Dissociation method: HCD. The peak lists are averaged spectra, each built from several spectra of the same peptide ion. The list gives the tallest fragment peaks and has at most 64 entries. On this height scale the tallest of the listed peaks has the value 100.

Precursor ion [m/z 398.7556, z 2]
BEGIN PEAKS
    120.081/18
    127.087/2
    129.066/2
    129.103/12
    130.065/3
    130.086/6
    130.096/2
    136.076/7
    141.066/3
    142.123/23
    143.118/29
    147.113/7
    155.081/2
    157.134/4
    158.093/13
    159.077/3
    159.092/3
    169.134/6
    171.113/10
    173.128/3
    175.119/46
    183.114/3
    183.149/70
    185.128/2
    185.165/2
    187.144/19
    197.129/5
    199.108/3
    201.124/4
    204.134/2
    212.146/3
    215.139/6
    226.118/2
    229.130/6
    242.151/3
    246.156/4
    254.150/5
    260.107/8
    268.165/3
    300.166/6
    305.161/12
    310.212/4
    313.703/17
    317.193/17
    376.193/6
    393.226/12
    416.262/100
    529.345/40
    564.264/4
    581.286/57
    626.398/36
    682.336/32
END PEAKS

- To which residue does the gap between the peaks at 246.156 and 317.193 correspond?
  It works out to 71.037, which fits alanine (A) (residue mass 71.037).

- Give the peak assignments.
  143.118	a2
158.093	y1-NH3
171.113	b2
175.119	y1
229.130	y2-NH3
242.151	internal VAA
246.156	y2
268.165	b3
300.166	y3-NH3
310.212	internal PIV
313.703	y6^2
317.193	y3
416.262	y4
529.345	y5
626.398	y6

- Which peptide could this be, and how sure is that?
  GLPIVAAR - 99%

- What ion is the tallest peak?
  The ion y4 accounts for m/z 416.262: the last 4 residues (VAAR), charge 1+.

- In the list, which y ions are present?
  y1, y2, y3, y4, y5 and y6.